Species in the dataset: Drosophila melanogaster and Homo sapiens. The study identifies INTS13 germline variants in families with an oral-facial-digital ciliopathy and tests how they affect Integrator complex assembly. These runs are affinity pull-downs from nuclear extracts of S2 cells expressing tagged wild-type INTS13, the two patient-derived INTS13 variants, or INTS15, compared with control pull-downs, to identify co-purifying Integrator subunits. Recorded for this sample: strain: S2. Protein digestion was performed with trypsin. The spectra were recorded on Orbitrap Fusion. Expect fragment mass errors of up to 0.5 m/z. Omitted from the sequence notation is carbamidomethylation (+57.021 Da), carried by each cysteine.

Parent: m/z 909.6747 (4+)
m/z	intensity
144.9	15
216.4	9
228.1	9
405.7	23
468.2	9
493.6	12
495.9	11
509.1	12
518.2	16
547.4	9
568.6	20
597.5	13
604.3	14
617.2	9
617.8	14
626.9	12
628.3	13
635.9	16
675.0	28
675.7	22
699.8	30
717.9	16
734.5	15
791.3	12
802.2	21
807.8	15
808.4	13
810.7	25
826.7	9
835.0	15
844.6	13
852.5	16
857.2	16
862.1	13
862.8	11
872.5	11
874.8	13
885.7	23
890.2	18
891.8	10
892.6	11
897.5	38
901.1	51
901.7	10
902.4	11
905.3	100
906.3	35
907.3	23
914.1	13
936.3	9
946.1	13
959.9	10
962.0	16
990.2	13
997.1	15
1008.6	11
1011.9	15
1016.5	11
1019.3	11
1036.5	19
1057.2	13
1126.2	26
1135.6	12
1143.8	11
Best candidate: SRGPSPNTHTTGGVTNSASLVGSGNNSGHSGNANANEK 0.90
Modified residues: none; Monoisotopic mass: 3634.6705 Da; Mass error: -0.2 ppm; Share of listed intensity explained: 10%; Backbone bonds with an ion: 7 of 37; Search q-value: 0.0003
Annotated peaks:
914.1: y19^2
1036.5: y22^2
518.2: b10^2
597.5: b12^2
826.7: b17^2
962.0: b20^2
1011.9: b21^2
468.2: b5-17 or b9^2